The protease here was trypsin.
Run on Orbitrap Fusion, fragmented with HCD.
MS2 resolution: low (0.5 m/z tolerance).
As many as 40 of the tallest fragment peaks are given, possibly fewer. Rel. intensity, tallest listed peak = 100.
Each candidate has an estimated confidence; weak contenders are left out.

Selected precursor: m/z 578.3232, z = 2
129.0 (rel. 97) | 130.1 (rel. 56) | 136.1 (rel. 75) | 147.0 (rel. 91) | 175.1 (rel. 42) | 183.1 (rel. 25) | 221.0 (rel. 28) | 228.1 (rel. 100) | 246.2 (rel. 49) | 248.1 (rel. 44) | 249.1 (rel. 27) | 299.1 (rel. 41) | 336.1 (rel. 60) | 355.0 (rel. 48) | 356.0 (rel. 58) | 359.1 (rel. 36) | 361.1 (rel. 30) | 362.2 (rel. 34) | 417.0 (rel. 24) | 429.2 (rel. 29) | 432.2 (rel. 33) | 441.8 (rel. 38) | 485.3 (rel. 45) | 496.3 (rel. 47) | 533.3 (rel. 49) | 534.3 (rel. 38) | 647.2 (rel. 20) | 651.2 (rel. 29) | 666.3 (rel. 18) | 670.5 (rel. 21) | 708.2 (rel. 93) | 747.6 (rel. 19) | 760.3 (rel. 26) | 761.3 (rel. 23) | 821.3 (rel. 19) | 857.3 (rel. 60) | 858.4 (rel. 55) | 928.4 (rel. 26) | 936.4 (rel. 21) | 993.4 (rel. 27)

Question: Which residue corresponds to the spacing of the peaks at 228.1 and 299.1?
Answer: The residue matching the gap of 71.0 is alanine (A), residue mass 71.0.

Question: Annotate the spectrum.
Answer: 129.0 is y1-H2O+; 147.0 is y1+; 228.1 is b2+; 299.1 is b3+; 429.2 is y8++; 533.3 is y5+; 647.2 is y6+; 760.3 is y7+; 821.3 is b8+; 857.3 is y8+; 928.4 is y9+

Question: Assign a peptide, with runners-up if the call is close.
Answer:
1. LNAPLNPTTSK (high, 98%)

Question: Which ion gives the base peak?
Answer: The m/z 228.1 peak is b2+, meaning the first 2 residues (LN), charge 1+.

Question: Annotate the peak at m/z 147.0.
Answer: Ion y1+ is the peak at m/z 147.0: the last residue (K), charge 1+.

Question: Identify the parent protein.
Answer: Treacher Collins-Franceschetti syndrome 1 S homeolog isoform X1 (tcof1.S, A0A8J0UYA2), residues 1280 to 1290.